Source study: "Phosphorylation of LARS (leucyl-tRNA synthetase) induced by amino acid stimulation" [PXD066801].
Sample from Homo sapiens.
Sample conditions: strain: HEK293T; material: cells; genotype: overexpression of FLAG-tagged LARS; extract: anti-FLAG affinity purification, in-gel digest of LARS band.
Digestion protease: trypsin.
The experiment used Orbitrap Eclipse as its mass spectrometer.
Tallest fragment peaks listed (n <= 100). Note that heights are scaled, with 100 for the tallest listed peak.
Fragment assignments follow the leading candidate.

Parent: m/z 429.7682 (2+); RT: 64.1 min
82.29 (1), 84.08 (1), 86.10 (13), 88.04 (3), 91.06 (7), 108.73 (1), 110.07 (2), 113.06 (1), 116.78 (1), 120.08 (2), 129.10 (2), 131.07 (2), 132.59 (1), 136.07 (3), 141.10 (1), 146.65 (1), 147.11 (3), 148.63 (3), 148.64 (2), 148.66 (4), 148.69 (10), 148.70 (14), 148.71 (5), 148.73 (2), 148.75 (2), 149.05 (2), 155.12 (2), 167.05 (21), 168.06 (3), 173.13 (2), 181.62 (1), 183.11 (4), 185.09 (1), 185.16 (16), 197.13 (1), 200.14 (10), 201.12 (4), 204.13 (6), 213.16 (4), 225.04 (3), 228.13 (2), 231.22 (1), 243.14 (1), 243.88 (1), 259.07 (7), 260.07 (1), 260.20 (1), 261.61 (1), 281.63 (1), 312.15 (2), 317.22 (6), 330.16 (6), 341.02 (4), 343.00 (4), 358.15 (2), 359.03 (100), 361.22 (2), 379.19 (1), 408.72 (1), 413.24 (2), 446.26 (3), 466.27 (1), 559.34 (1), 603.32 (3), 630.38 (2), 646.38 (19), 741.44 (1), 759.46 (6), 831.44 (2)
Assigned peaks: Imm-K-NH3 84.08 | Imm-L/I 86.10 | Imm-D 88.04 | y1-H2O+ 129.10 | y1+ 147.11 | a2+ 185.16 | b2+ 213.16 | y2+ 260.20 | y4+ 446.26 | y6+ 646.38 | y7-H2O+ 741.44 | y7+ 759.46
Leading candidate: VLLSADLK - 75%
Neutral mass: 857.522 Da